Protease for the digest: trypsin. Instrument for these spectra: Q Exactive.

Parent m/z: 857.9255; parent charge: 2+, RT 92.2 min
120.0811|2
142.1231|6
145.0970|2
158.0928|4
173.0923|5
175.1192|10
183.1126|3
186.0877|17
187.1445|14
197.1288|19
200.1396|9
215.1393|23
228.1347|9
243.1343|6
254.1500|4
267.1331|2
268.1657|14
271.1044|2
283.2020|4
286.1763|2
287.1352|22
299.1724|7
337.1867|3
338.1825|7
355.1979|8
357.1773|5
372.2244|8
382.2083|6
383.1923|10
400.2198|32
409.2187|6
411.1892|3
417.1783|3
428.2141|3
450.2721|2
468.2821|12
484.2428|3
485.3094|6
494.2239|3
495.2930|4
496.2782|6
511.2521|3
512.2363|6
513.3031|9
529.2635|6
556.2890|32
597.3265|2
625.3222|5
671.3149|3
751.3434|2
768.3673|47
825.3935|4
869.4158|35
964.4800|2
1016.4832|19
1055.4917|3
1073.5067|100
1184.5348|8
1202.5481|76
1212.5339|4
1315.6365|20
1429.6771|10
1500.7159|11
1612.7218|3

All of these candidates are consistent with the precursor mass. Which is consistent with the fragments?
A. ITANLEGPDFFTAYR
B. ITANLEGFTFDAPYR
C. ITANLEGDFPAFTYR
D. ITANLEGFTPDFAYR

D
For the b and y ions, the match counts are 13 for A, 14 for B, 12 for C and 17 for D.

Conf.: very high
Interpreted peaks:
120.08  Imm-F
145.10  internal TA-28
158.09  y1-17
173.09  internal TA
175.12  y1
186.09  internal AN
187.14  a2
197.13  b2-18
200.14  internal NL-28
215.14  b2
228.13  internal NL
243.13  internal LE
268.17  b3-18
286.18  b3
287.14  internal TAN
299.17  internal ANL
338.18  y2
357.18  internal NLE
372.22  a4
382.21  b4-18
383.19  b4-17
400.22  b4
409.22  y3
428.21  internal ANLE
485.31  a5
495.29  b5-18
496.28  b5-17
513.30  b5
556.29  y4
625.32  b6-17
671.31  y5
751.34  y6-17
768.37  y6
869.42  y7
1016.48  y8
1055.49  y9-18
1073.51  y9
1184.53  y10-18
1202.55  y10
1315.64  y11
1429.68  y12
1500.72  y13